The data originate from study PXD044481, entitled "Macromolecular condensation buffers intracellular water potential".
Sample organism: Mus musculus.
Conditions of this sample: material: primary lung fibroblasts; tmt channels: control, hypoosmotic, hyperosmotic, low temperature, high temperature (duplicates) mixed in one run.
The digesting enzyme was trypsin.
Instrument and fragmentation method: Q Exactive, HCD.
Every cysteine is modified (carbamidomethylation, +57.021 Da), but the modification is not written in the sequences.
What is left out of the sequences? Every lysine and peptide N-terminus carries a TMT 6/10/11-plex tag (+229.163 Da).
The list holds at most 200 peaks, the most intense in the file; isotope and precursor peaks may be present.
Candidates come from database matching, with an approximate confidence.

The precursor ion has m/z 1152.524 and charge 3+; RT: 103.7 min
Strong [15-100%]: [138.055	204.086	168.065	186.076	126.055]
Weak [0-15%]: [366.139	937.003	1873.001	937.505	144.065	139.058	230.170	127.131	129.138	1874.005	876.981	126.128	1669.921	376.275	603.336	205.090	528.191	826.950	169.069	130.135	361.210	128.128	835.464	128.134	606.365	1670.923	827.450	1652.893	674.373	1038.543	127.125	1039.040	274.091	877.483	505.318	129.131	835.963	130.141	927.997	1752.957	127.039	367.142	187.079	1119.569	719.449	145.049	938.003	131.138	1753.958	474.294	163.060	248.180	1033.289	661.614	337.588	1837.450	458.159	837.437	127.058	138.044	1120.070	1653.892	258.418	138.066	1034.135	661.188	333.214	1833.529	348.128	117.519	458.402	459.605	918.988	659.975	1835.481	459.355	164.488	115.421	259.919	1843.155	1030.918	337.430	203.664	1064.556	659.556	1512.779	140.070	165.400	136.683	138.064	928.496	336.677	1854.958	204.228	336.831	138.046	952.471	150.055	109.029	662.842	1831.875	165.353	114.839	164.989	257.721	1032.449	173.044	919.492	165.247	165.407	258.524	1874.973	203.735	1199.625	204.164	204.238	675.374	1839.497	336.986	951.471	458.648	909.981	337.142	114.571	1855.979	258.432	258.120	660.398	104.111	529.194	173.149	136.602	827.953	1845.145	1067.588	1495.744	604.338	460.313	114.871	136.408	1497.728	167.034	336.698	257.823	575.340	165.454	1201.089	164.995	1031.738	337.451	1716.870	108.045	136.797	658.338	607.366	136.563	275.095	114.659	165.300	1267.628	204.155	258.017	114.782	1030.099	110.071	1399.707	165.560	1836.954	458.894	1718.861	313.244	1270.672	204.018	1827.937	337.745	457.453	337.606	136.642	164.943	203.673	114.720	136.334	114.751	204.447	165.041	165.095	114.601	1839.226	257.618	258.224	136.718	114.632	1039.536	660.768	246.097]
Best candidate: MLEAYN[Glycan:HexNAc4Hex6]LTEK at M+1 - probable, 90%
Elemental formula: C137[13C]8H238N18[15N]2O72S
Monoisotopic mass: 3453.5507 Da
Share of listed intensity explained: 77%
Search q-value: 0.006
From protein: Collagen alpha-1(XII) chain (Col12a1, Q60847)
Species: Mus musculus
Measured neutral mass: 3454.550 Da (M+1 peak)
Residues the ladder does not order: L2-E3, Y5-N6
Assignments: 126.128: tag reporter | 127.125: tag reporter | 127.131: tag reporter | 128.128: tag reporter | 128.134: tag reporter | 129.131: tag reporter | 129.138: tag reporter | 130.135: tag reporter | 130.141: tag reporter | 131.138: tag reporter | 138.055: ox HexNAc fragment | 139.058: ox HexNAc fragment+i | 144.065: ox HexNAc fragment | 168.065: ox HexNAc-2H2O | 169.069: ox HexNAc-2H2O+i | 186.076: ox HexNAc-H2O | 187.079: ox HexNAc-H2O+i | 204.086: ox HexNAc | 230.170: whole tag | 361.210: b1 | 366.139: ox HexHexNAc | 367.142: ox HexHexNAc+i | 376.275: y1 | 505.318: y2 | 528.191: ox Hex2HexNAc | 529.194: ox Hex2HexNAc+i | 603.336: b3 | 604.338: b3+i | 606.365: y3 | 607.366: y3+i | 674.373: b4 | 675.374: b4+i | 719.449: y4 | 835.464: Y0²⁺ | 835.963: Y0²⁺+i | 937.003: Y1²⁺ | 937.505: Y1²⁺+i | 938.003: Y1²⁺+2i | 1038.543: Y2²⁺ | 1039.040: Y2²⁺+i | 1039.536: Y2²⁺+2i | 1119.569: Y3²⁺ | 1120.070: Y3²⁺+i | 1669.921: Y0 | 1670.923: Y0+i | 1873.001: Y1 | 1874.005: Y1+i